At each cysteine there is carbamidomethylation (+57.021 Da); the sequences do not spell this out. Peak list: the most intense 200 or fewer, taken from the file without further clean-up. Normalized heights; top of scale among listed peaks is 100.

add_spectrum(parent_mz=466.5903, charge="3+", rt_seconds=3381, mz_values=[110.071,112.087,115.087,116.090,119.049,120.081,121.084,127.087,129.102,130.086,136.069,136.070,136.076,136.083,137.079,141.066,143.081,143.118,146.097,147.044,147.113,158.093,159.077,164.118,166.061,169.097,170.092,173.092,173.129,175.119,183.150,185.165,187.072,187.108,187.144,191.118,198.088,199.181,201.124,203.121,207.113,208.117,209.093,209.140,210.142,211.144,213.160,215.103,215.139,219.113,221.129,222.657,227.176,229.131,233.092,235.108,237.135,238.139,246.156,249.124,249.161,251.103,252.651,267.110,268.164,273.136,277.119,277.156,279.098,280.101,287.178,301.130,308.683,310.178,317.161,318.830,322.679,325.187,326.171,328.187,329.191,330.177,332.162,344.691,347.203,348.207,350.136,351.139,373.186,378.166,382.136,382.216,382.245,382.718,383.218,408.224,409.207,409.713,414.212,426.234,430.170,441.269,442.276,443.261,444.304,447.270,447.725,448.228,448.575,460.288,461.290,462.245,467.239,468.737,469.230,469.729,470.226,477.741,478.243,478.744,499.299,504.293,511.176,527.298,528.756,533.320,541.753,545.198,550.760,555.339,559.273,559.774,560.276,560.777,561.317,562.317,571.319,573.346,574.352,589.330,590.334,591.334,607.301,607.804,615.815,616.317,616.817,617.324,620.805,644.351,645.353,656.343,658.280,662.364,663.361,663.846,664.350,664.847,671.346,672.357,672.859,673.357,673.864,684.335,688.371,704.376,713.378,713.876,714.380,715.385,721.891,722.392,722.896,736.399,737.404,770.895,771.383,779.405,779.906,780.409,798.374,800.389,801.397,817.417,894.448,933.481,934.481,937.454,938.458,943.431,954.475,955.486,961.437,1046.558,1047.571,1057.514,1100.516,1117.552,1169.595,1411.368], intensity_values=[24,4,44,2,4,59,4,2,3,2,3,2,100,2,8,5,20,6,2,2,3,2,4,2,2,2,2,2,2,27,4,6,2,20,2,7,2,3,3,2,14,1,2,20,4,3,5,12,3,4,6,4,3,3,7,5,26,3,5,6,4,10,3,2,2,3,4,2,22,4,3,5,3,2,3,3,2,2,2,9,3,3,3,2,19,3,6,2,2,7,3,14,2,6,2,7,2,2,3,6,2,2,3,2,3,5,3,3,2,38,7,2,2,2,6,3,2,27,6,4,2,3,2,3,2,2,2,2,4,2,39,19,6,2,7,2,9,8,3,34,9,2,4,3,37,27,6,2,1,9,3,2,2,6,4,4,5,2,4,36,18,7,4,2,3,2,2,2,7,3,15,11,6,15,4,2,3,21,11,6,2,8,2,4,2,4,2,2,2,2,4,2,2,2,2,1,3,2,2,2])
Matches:
#1 HVPLGGTFELTAR (prob. 0.99)
PTMs: none
Precursor mass error: +2.0 ppm
Cleavages seen: 10 of 12
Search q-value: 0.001
Source protein: Radical SAM protein (GQ588_10040, A0A857DHX4)
Protein positions: 27-39
Taxon: Dehalobacter restrictus
Neutral mass: 1396.749 Da
Peak annotations:
120.08 imm F
460.29 y4
589.33 y5
175.12 y1
237.14 b2
110.07 imm H
209.14 a2
347.20 y3
736.40 y6
590.33 y5 13C
644.35 b7-H2O
571.32 y5-H2O
378.17 int(TFE)
561.32 b6
461.29 y4 13C
662.36 b7
426.23 int(PLGGT)
447.27 b4
246.16 y2
112.09 imm R-NH3
933.48 y9-H2O
737.40 y6 13C
663.36 b7 13C
121.08 imm F 13C
210.14 a2 13C
252.65 b5²⁺
645.35 b7-H2O 13C
330.18 y3-NH3
329.19 y3-H2O
229.13 y2-NH3
348.21 y3 13C
442.28 y4-H2O
238.14 b2 13C
504.29 b5
158.09 y1-NH3
322.68 b7-H2O²⁺
562.32 b6 13C
591.33 y5 13C2
268.16 int(PLG)
443.26 y4-NH3
325.19 int(PLGG)
533.32 a6
1046.56 y10-H2O
934.48 y9-H2O 13C
Probably co-isolated: AAYDVLLYHEDEIRR (4+), giving b2 143.08, y3 444.30, y4 573.35, y5 688.37, y6 817.42, y7 954.48

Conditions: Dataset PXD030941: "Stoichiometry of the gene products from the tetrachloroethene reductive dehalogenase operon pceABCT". Sample: Dehalobacter restrictus. Proteolysis: trypsin. Instrument used: Orbitrap Exploris 480. Fragmentation used: HCD.